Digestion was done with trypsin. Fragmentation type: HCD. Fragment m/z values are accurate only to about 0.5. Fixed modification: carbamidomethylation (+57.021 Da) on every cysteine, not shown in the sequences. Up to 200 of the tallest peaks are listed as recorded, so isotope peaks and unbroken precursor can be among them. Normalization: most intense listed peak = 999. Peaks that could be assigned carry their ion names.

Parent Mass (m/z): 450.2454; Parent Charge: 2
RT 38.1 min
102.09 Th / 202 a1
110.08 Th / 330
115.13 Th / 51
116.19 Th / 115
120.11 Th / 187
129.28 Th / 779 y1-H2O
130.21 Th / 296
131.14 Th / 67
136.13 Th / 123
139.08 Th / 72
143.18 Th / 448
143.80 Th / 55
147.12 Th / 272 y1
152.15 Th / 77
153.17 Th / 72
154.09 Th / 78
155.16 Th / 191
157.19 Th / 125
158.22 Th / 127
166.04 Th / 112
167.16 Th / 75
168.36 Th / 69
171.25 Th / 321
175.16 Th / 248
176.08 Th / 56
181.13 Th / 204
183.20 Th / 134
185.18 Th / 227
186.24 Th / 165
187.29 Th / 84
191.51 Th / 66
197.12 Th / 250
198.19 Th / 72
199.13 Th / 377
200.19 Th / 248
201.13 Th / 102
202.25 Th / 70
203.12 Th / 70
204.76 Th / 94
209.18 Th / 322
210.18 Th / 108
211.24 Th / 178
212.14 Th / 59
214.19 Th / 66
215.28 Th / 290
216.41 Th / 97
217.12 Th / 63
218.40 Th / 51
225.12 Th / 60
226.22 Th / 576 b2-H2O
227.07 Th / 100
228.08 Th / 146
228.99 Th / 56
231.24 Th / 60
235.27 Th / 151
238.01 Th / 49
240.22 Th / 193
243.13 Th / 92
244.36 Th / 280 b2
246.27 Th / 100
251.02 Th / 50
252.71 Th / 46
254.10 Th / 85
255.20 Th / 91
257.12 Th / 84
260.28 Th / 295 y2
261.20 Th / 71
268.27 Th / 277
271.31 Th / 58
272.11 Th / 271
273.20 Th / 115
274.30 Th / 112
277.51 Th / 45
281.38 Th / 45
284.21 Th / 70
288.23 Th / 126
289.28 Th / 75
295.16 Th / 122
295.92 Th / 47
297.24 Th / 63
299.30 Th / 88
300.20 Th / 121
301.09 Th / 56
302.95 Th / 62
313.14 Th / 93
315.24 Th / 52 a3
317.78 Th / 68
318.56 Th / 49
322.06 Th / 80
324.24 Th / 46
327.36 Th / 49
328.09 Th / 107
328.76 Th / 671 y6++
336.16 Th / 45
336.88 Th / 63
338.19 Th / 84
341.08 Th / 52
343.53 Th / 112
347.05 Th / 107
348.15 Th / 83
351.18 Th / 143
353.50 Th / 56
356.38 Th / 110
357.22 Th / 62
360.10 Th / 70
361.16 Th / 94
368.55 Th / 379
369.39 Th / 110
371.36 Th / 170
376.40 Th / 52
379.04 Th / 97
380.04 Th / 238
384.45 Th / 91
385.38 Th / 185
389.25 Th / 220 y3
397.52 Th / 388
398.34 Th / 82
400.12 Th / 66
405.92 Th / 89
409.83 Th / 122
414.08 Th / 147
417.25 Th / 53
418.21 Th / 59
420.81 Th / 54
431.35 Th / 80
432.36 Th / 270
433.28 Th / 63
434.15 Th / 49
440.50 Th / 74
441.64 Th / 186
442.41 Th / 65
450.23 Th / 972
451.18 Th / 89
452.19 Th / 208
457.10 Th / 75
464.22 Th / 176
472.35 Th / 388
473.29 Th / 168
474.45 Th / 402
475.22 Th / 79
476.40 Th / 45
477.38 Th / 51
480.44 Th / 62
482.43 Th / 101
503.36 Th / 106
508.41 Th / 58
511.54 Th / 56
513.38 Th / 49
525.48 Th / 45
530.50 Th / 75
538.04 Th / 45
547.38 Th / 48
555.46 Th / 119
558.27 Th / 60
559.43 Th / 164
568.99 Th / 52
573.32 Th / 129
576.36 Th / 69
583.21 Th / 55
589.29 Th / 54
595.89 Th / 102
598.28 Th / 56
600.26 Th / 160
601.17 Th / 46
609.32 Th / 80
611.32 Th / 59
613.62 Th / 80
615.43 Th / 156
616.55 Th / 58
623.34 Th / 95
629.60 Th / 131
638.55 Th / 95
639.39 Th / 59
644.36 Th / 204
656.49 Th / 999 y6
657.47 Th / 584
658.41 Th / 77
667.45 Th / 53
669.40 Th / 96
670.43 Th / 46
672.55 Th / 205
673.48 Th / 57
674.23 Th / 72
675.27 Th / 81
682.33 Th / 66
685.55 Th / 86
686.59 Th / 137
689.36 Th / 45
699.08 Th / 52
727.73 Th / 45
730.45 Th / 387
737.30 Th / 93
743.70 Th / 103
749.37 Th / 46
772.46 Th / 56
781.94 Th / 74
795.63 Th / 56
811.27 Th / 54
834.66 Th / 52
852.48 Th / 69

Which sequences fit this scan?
{"[+42.0106]-SNVPAELK": "95%"}

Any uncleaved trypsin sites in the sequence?
There are none.